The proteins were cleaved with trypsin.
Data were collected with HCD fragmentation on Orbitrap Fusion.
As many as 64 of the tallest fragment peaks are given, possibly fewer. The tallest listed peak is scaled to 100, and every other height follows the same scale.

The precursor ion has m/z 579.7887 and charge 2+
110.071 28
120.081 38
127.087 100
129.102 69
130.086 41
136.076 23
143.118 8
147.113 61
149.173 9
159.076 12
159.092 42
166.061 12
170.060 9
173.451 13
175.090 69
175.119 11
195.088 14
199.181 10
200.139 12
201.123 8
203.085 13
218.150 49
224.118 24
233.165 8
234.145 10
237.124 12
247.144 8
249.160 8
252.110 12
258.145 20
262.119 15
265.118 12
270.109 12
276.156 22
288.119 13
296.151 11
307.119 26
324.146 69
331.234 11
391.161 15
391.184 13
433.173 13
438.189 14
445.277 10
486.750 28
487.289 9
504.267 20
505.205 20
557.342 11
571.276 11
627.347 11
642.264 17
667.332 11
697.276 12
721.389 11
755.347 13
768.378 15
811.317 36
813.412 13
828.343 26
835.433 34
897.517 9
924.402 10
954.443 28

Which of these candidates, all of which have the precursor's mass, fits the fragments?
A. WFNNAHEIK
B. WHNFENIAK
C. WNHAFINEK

Option B.

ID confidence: 0.99
Identified fragments:
  147.11 y1
  218.15 y2
  331.23 y3
  445.28 y4
  721.39 y6
  835.43 y7
  486.75 y8++
  324.15 b2
  438.19 b3
  828.34 b6
  129.10 y1-H2O
  130.09 y1-NH3
  200.14 y2-H2O
  201.12 y2-NH3
  697.28 b5-NH3
  811.32 b6-NH3
  924.40 b7-NH3
  296.15 a2
  571.28 parent-NH3++
  252.11 internal HN
  262.12 internal NF
  391.16 internal NFE
  505.21 internal NFEN
  110.07 imm H
  120.08 imm F
  159.09 imm W